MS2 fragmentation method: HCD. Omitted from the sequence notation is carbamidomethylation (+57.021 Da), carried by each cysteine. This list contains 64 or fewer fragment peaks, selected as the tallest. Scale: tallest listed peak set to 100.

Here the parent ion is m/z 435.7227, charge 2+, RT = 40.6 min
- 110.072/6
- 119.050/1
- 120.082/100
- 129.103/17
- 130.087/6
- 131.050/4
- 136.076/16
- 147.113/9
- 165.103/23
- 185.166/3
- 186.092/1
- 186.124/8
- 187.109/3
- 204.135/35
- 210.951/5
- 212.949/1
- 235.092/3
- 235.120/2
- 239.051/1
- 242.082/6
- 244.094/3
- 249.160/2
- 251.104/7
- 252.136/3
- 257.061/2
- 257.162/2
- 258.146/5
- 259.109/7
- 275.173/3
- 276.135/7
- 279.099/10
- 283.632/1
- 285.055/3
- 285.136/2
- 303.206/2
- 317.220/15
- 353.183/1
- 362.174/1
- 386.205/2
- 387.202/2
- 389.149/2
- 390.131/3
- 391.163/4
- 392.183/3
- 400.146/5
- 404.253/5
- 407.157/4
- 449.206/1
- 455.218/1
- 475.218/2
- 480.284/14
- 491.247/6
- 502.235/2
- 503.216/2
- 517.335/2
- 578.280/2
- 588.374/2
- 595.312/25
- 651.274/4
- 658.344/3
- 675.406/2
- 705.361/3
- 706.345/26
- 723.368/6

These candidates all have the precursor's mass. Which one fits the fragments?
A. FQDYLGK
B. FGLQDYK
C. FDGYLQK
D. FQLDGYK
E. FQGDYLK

Choose A, FQDYLGK. Series b and y, matched ions: 8 for A, 2 for B, 3 for C, 4 for D and 4 for E.

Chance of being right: 99%
Fragment ions: 120.082 imm(F), 129.103 y1-H2O, 130.087 y1-NH3, 136.076 imm(Y), 147.113 y1, 186.124 y2-H2O, 187.109 y2-NH3, 204.135 y2, 244.094 int(QD), 251.104 int(DY-CO), 259.109 b2-NH3, 276.135 b2, 279.099 int(DY), 317.220 y3, 353.183 y6-H2O^2+, 391.163 b3, 392.183 int(DYL), 407.157 int(QDY), 449.206 int(DYLG), 480.284 y4, 578.280 y5-NH3, 595.312 y5, 705.361 y6-H2O, 706.345 y6-NH3, 723.368 y6